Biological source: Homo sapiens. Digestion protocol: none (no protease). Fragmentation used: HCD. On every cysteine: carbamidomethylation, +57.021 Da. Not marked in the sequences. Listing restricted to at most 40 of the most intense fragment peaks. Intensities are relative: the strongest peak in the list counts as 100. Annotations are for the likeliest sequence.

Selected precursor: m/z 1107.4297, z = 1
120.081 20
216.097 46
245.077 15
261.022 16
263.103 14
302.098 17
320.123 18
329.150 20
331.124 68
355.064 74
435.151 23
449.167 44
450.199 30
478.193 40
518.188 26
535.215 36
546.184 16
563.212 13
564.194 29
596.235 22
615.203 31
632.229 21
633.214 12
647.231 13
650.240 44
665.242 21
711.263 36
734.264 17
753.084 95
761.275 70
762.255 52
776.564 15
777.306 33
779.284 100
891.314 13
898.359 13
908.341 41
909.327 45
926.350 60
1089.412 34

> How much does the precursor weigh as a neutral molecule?
Evaluating 1 × (m/z − 1.00728) gives 1106.422 Da.

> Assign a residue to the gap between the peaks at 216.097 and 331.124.
Between the peaks lies a gap of 115.027, matching aspartate (D), for which the residue mass is 115.027.

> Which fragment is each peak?
329.150 y2, 777.306 y6, 216.097 b2, 331.124 b3, 478.193 b4, 535.215 b5, 650.240 b6, 779.284 b7, 926.350 b8, 518.188 b5-NH3, 632.229 b6-H2O, 633.214 b6-NH3, 761.275 b7-H2O, 762.255 b7-NH3, 908.341 b8-H2O, 909.327 b8-NH3, 450.199 a4, 898.359 a8, 1089.412 p-H2O, 245.077 internal DE, 263.103 internal DF, 302.098 internal GDE, 320.123 internal DFG, 435.151 internal DFGD, 449.167 internal FGDE, 120.081 immonium F

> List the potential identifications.
  NTDFGDEFY: high

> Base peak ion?
m/z: 779.284 | Ion: b7 | Description: the first 7 residues (NTDFGDE), charge 1+

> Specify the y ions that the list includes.
y2 and y6.

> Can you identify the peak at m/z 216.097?
It is b2 at m/z 216.097: the first 2 residues (NT), charge 1+.

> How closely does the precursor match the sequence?
The computed m/z is 1107.4265; the error is therefore +2.8 ppm.